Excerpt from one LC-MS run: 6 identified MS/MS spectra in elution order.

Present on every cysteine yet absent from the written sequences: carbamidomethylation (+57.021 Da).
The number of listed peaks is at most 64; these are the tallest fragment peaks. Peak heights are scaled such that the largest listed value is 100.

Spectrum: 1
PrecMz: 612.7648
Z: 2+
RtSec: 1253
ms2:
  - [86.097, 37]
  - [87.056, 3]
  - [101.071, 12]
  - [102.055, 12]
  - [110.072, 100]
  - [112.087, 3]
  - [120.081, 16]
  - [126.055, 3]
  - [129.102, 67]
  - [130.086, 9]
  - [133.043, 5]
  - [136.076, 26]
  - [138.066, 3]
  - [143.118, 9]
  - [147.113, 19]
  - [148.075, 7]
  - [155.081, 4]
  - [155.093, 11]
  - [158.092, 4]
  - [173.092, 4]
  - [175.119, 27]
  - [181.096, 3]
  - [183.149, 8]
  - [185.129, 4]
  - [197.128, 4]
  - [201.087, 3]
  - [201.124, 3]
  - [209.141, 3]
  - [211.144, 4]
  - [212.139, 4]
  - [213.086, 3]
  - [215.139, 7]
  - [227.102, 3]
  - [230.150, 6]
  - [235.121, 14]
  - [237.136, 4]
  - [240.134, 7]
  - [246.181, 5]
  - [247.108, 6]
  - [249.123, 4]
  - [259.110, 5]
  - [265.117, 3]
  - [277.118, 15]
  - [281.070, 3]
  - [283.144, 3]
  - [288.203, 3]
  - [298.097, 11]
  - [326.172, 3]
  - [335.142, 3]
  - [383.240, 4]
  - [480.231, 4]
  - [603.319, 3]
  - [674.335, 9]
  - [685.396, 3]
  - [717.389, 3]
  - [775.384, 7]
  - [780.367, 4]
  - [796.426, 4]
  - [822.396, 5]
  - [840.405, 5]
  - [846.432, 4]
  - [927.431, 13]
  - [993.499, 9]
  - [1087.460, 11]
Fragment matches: 175.119 [y1 +R]; 780.367 [y7]; 927.431 [y8 +F]; 1087.460 [y9 +C]; 298.097 [b2 +HC]; 158.092 [y1-NH3]; 87.056 [imm N]; 110.072 [imm H]; 112.087 [imm R-NH3]; 120.081 [imm F]; 133.043 [imm C(cam)]
Ranked matches:
1. HCFNAFASDR, probability 0.90

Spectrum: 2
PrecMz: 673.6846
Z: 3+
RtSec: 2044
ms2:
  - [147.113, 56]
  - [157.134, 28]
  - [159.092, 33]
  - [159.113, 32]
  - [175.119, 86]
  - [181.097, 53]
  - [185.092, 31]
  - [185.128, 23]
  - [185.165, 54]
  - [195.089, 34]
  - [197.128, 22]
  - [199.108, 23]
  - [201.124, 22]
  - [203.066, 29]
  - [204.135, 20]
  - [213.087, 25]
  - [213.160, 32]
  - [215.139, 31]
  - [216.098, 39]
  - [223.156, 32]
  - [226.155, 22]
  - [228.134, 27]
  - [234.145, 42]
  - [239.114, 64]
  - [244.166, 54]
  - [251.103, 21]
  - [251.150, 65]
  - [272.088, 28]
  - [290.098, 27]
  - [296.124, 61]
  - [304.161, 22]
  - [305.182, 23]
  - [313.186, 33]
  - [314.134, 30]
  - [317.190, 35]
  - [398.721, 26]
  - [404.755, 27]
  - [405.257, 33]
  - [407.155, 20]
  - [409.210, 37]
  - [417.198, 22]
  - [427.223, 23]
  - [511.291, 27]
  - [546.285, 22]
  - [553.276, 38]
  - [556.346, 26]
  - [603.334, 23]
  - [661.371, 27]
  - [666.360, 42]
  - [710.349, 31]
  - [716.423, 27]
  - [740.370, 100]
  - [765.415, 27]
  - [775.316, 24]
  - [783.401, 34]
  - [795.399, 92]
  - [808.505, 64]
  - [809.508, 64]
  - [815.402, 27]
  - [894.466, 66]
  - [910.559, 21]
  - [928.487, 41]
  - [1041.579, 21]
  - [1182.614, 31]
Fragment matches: 147.113 [y1 +K]; 244.166 [y2 +P]; 556.346 [y5 +PSK]; 740.370 [y16++]; 213.087 [b2 +DP]; 314.134 [b3 +T]; 427.223 [b4 +L]; 226.155 [y2-H2O]; 296.124 [b3-H2O]; 409.210 [b4-H2O]; 185.092 [a2]; 216.098 [int TGG]; 313.186 [int PSK]
Ranked matches:
1. DPTLLPPETGGAGGEAPSKPK, probability 0.90

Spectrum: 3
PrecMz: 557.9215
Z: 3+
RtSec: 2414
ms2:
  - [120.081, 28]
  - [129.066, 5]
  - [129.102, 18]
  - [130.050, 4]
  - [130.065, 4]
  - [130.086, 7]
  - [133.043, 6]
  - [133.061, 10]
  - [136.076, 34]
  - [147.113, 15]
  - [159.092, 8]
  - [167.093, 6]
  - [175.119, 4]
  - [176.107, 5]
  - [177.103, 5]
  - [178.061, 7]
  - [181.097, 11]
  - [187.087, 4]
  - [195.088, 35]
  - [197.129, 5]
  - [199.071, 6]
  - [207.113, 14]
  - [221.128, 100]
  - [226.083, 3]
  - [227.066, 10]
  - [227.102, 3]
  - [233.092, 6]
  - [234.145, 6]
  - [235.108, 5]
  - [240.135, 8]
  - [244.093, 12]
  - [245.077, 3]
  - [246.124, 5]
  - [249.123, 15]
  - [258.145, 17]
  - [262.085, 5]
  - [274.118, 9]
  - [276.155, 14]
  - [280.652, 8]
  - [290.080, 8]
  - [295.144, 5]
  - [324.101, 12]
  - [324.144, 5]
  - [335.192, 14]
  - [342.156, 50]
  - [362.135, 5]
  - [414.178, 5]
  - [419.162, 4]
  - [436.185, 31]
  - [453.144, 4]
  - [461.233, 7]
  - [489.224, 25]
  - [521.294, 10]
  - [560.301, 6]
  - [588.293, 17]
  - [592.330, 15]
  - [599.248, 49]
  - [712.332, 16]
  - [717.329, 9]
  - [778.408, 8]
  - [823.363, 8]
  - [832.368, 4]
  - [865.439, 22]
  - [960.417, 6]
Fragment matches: 147.113 [y1 +K]; 276.155 [y2 +E]; 436.185 [y3 +C]; 599.248 [y4 +Y]; 712.332 [y5 +I]; 195.088 [b2 +GH]; 342.156 [b3 +F]; 489.224 [b4 +F]; 588.293 [b5 +V]; 717.329 [b6 +E]; 832.368 [b7 +D]; 960.417 [b8 +Q]; 129.102 [y1-H2O]; 130.086 [y1-NH3]; 258.145 [y2-H2O]; 419.162 [y3-NH3]; 823.363 [y6-NH3]; 324.144 [b3-H2O]; 167.093 [a2]; 560.301 [a5]; 227.066 [int ED-H2O]; 244.093 [int DQ]; 245.077 [int ED]; 262.085 [int CE-CO]; 290.080 [int CE]; 295.144 [int FF]; 324.101 [int YC]; 453.144 [int YCE]; 120.081 [imm F]; 133.043 [imm C(cam)]; 136.076 [imm Y]
Ranked matches:
1. GHFFVEDQIYCEK, probability 0.99
Another precursor seems to contribute: TFSWASVTSK, charge 2, m/z 557.28; its peaks: 234.145 [y2]; 249.123 [b2]; 335.192 [y3]; 521.294 [y5]; 592.330 [y6]; 778.408 [y7]; 865.439 [y8]

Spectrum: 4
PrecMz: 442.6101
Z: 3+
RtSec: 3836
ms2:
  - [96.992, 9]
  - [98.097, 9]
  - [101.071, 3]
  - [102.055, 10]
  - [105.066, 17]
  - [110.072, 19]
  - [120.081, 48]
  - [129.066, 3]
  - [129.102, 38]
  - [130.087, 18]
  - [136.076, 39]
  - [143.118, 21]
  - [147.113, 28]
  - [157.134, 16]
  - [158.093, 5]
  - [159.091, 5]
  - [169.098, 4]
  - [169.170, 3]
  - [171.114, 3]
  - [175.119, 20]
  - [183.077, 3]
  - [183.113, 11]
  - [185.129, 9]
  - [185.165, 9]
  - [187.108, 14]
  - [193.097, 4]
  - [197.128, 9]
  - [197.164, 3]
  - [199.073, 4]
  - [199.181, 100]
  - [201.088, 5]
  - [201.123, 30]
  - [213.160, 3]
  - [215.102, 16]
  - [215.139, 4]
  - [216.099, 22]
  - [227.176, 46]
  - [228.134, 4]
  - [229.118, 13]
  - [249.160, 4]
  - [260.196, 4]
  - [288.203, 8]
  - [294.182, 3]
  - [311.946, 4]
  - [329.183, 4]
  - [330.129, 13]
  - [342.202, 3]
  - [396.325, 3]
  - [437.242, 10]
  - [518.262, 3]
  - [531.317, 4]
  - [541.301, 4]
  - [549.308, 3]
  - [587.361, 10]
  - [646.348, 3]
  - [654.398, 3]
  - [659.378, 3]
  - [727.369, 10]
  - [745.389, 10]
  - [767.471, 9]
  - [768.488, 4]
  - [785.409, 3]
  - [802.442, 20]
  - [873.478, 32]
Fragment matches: 147.113 [y1 +K]; 646.348 [y5]; 802.442 [y7 +GV]; 873.478 [y8 +A]; 437.242 [y8++]; 227.176 [b2 +LL]; 129.102 [y1-H2O]; 130.087 [y1-NH3]; 785.409 [y7-NH3]; 199.181 [a2]; 228.134 [int AGV]
Ranked matches:
1. LLLLAGVDRLDK, probability 0.99

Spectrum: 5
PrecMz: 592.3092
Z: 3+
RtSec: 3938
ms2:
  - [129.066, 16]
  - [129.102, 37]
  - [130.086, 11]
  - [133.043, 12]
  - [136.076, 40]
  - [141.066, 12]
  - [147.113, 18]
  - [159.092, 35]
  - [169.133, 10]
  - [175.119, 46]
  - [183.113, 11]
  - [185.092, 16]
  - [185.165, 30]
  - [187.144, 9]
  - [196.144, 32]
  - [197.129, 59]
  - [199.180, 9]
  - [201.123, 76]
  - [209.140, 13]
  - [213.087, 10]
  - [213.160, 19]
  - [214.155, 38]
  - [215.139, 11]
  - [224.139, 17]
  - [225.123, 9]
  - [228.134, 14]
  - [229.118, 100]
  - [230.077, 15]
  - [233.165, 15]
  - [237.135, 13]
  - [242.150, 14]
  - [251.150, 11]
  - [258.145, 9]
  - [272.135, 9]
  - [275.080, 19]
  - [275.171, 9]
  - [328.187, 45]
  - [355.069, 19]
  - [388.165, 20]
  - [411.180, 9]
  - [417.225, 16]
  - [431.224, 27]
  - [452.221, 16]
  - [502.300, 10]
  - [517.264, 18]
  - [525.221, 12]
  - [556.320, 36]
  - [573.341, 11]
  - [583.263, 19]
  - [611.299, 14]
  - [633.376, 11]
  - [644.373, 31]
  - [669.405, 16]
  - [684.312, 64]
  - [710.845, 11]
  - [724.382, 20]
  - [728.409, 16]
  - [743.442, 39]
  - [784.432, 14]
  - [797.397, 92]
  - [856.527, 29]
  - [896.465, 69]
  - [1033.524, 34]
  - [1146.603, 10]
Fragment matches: 175.119 [y1 +R]; 452.221 [y3 +YN]; 583.263 [y4 +M]; 684.312 [y5 +T]; 797.397 [y6 +I]; 896.465 [y7 +V]; 1033.524 [y8 +H]; 517.264 [y8++]; 1146.603 [y9 +L]; 710.845 [y11++ +NC]; 242.150 [b2 +QL]; 272.135 [y2-NH3]; 224.139 [b2-H2O]; 225.123 [b2-NH3]; 611.299 [b5-H2O]; 724.382 [b6-H2O]; 431.224 [b7-H2O++]; 214.155 [a2]; 388.165 [int LNC]; 411.180 [int CLH]; 525.221 [int NCLH]; 133.043 [imm C(cam)]; 136.076 [imm Y]
Ranked matches:
1. QLLNCLHVITMYNR, probability 0.99

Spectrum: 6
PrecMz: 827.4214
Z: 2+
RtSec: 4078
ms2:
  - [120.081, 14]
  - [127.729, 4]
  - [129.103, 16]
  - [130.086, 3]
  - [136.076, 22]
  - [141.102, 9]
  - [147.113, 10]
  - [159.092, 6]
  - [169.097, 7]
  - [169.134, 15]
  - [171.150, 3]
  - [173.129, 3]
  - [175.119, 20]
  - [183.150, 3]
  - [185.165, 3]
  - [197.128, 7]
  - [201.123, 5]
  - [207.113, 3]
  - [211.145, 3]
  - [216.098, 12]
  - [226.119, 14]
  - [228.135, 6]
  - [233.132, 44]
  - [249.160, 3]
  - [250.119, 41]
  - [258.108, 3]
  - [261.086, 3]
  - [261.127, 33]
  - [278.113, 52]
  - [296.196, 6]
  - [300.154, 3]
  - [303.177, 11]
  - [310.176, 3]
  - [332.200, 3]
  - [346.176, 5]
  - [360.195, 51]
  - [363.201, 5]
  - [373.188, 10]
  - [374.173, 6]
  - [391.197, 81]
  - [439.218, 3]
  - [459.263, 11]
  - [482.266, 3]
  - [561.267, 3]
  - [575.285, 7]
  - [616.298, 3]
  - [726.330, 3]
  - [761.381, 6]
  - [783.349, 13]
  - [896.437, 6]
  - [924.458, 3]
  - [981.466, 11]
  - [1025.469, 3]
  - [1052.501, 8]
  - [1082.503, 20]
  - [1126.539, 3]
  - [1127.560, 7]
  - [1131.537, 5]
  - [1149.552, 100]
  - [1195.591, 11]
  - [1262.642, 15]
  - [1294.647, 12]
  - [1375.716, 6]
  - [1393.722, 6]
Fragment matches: 147.113 [y1 +K]; 310.176 [y2 +Y]; 439.218 [y3 +E]; 726.330 [y6 +GTE]; 783.349 [y7 +G]; 896.437 [y8 +I]; 1025.469 [y9 +E]; 1082.503 [y10 +G]; 1195.591 [y11 +L]; 1294.647 [y12 +V]; 1393.722 [y13 +V]; 261.127 [b2 +M[Oxidation]I]; 360.195 [b3 +V]; 459.263 [b4 +V]; 129.103 [y1-H2O]; 130.086 [y1-NH3]; 1375.716 [y13-H2O]; 197.128 [b2-CH4SO]; 296.196 [b3-CH4SO]; 233.132 [a2]; 332.200 [a3]; 216.098 [int GGT]; 228.135 [int IGG]; 300.154 [int LGE]; 136.076 [imm Y]
Ranked matches:
1. M[Oxidation]IVVLGEIGGTEEYK, probability 0.99

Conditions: Organism(s): Homo sapiens. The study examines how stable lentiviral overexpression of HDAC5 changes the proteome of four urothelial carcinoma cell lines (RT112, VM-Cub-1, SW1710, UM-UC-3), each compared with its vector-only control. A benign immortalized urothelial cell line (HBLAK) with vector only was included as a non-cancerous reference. Conditions of this sample: strain: RT-112; material: cultured cells; genotype: empty vector control; health: urothelial carcinoma; medium: DMEM GlutaMAX with 10% fetal calf serum. The digesting enzyme was trypsin. Recorded with HCD fragmentation (instrument: Q Exactive).